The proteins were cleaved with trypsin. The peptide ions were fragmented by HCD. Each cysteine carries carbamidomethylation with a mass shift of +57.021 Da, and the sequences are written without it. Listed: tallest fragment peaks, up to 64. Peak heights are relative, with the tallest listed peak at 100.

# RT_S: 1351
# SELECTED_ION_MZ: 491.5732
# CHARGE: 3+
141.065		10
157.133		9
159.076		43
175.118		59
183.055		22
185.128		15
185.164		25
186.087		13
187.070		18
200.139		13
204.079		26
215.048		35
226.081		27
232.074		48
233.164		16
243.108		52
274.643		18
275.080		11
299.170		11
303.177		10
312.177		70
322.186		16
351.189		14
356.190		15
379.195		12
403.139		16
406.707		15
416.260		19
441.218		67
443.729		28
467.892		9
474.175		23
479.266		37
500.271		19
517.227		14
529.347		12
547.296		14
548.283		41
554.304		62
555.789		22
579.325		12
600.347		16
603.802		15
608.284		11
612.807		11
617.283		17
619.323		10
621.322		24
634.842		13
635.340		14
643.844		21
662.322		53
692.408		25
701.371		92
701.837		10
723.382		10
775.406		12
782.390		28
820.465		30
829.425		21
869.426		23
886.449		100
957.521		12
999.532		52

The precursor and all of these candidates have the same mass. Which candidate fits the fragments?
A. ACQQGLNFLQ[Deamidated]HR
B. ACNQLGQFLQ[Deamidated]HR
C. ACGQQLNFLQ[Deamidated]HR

Pick B, ACNQLGQFLQ[Deamidated]HR. Matched b and y ions: 8 for A, 14 for B and 8 for C.

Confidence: very strong, 99%
Fragment assignments: 175.118 y1; 312.177 y2; 441.218 y3; 554.304 y4; 701.371 y5; 351.189 y5^2; 829.425 y6; 886.449 y7; 443.729 y7^2; 999.532 y8; 500.271 y8^2; 621.322 y10^2; 467.892 y11^3; 232.074 b2; 474.175 b4; 406.707 y6-17^2; 869.426 y7-17; 555.789 y9-17^2; 612.807 y10-17^2; 204.079 a2; 186.087 internal-GQ; 243.108 internal-NQ; 275.080 internal-CN; 299.170 internal-QLG; 356.190 internal-NQL; 403.139 internal-CNQ
Likely co-fragmented peptide: DAESIHQYLLQR, charge 3, m/z 491.59; its peaks: 187.070 b2; 303.177 y2; 416.260 y3; 529.347 y4; 692.408 y5; 820.465 y6; 957.521 y7